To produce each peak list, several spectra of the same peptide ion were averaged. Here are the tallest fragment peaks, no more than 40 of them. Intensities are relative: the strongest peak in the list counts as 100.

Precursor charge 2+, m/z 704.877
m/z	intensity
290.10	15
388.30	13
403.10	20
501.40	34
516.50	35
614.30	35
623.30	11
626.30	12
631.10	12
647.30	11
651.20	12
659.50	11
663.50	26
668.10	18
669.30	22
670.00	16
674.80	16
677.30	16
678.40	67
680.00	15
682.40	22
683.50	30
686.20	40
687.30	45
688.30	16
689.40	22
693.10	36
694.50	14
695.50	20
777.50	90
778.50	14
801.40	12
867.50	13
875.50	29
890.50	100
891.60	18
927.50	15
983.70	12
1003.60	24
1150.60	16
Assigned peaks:
y2 290.10
b3-H2O 388.30
y3 403.10
b4-H2O 501.40
y4 516.50
b5-H2O 614.30
y5 663.50
y6 777.50
y6 isotope 778.50
b7-H2O 875.50
y7 890.50
y7 isotope 891.60
y8 1003.60
y9 1150.60
Ranking: {"EEFIINFLLDR": "99%"}
Monoisotopic mass: 1407.7398 Da; Cleavages seen: 8 of 10; Order taken from the database: D10-R11

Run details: Organism of origin: Schizosaccharomyces pombe. Precursors were fragmented using CID. Expect fragment mass errors of up to 0.5 m/z.